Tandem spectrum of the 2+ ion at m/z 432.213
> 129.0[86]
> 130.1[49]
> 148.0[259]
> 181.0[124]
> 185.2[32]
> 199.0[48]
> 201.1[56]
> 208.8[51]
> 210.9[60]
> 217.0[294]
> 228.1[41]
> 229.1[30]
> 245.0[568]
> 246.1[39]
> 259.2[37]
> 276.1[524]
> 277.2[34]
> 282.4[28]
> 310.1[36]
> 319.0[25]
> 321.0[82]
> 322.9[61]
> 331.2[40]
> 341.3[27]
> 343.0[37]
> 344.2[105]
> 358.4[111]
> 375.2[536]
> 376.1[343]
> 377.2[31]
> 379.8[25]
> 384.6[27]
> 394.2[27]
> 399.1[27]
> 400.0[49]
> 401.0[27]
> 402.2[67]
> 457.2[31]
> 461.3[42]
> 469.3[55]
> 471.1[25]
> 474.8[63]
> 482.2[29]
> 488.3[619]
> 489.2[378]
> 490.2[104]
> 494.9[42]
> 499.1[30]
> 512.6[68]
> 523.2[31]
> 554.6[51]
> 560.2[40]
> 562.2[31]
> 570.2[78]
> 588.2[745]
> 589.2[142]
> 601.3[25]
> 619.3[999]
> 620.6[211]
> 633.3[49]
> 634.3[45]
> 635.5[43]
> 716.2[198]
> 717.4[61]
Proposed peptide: DEMLVKE, probability 0.99
Modified residues: none | Calculated monoisotopic mass: 862.4106 Da | Intensity explained: 61% | Bond coverage: 5 of 6 | Order taken from the database: D1-E2
Peak annotations:
619.3,y5+
588.2,b5+
488.3,y4+
245.0,b2+
375.2,y3+
276.1,y2+
217.0,a2+
148.0,y1+
716.2,b6+
589.2,b5+ isotope
570.2,b5-H2O+
717.4,b6+ isotope
601.3,y5-H2O+

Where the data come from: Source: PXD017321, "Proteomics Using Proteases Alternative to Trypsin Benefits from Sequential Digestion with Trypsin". The sample originates from Schizosaccharomyces pombe OY26. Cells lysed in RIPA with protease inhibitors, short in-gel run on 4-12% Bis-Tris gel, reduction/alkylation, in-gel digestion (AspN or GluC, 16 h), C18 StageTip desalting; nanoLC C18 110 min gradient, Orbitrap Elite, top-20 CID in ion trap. Experimental condition: strain: oy26; material: whole cell lysate; extract: in-gel digest with AspN. Enzymatic digestion was performed using Asp-N. Instrument = LTQ Orbitrap Elite; fragmentation = CID. Fragment masses are of low resolution, good to about 0.5 m/z.